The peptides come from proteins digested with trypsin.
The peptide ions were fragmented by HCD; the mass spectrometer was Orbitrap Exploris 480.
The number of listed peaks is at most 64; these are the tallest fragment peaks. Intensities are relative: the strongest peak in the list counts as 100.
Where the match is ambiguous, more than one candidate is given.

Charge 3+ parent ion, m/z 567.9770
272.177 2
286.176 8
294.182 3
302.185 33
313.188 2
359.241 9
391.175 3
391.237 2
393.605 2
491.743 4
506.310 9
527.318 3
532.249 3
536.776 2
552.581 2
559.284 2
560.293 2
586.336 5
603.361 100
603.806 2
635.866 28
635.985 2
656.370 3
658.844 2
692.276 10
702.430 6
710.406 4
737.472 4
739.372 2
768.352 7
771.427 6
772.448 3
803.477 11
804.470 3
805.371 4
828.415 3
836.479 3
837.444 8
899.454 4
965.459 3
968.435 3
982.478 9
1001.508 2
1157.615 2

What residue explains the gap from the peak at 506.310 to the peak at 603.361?
The residue mass of proline (P) is 97.053, which matches the gap of 97.051.

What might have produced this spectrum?
1. TLALQEDGATVPFIAR, probability 0.99

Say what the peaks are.
ion	m/z
y5	603.361
y5²⁺	302.185
y7	803.477
b10-H2O	982.478
y4	506.310
y3	359.241
b3	286.176
y6	702.430
y5-NH3	586.336
b9	899.454
b5	527.318
b8	828.415
b6	656.370
int(ALQ)	313.188